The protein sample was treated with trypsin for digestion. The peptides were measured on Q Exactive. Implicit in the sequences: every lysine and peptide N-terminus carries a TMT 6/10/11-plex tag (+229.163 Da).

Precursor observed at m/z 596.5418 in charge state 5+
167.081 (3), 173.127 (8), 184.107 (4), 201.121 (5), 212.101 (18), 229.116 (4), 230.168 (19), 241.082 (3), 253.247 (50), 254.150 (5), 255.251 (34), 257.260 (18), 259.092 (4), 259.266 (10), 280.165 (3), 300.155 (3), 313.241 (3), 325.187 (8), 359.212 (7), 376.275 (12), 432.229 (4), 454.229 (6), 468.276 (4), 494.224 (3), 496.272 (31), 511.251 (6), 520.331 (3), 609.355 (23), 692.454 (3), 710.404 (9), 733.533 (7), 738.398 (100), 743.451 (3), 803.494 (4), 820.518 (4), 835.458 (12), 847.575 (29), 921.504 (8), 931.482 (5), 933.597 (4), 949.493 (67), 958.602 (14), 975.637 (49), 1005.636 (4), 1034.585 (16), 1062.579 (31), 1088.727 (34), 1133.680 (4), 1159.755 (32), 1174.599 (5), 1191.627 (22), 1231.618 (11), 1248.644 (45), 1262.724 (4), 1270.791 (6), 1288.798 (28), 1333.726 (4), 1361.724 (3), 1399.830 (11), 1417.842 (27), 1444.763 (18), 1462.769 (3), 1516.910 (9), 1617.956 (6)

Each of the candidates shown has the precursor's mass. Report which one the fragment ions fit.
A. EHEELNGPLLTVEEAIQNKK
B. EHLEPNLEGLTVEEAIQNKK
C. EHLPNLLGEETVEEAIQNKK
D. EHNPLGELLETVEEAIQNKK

Selected: B, EHLEPNLEGLTVEEAIQNKK. How many b and y ions match? 15 for A, 21 for B, 15 for C and 14 for D.

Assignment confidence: almost certain, 99%
Peak identities: internal TV-28 (173.127); internal PN-28 (184.107); internal TV (201.121); internal PN (212.101); internal VE (229.116); tag ion (230.168); internal EE-18 (241.082); internal EE (259.092); internal LEG (300.155); internal PNL (325.187); b1 (359.212); y1 (376.275); internal LEPN (454.229); a2 (468.276); b2 (496.272); internal PNLEG (511.251); b3 (609.355); a4 (710.404); y2 (733.533); b4 (738.398); b5 (835.458); y3 (847.575); a6 (921.504); b6-18 (931.482); b6 (949.493); y4-17 (958.602); y4 (975.637); a7 (1034.585); b7 (1062.579); y5 (1088.727); y6 (1159.755); b8-17 (1174.599); b8 (1191.627); b9-17 (1231.618); b9 (1248.644); y7-18 (1270.791); y7 (1288.798); a10 (1333.726); b10 (1361.724); y8-18 (1399.830); y8 (1417.842); b11-18 (1444.763); b11 (1462.769); y9 (1516.910); y10 (1617.956)